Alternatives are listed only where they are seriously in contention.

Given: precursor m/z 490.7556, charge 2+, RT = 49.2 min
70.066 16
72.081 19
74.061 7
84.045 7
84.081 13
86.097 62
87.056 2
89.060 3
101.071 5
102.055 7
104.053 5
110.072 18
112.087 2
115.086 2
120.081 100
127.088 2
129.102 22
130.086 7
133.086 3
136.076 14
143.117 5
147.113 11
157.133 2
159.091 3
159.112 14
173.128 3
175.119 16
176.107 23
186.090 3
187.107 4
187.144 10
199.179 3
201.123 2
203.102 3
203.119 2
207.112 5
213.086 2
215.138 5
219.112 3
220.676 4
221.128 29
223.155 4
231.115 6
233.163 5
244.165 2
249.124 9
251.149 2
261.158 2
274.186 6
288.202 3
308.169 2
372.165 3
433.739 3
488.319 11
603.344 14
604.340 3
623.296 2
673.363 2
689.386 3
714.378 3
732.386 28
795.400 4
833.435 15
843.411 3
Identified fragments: y1 175.119, y2 288.202, y4 488.319, y5 603.344, y6 732.386, y7 833.435, b2 249.124, y6-H2O 714.378, b2-H2O 231.115, a2 221.128, int(SL-CO) 173.128, int(SL) 201.123, imm. T 74.061, imm. E-H2O 84.045, imm. L/I 86.097, imm. E 102.055, imm. R-NH3 112.087, imm. F 120.081
Likeliest peptide: FTEDSLLR
Estimated confidence: confident
Mods: none; Calculated monoisotopic mass: 979.4975 Da; Bond coverage: 6 of 7; Protein: DNA (cytosine-5)-methyltransferase 1 (DNMT1, P26358); Position in protein: 545-552; Taxon: Homo sapiens; Order taken from the database: S5-L6

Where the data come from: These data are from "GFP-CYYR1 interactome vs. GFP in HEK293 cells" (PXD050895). Sample source (organism): Homo sapiens. Sample details: strain: HEK293; material: cell lysate; extract: GFP-Trap affinity pull-down. Digestion: trypsin. Precursors were fragmented using HCD; instrument: Q Exactive HF-X.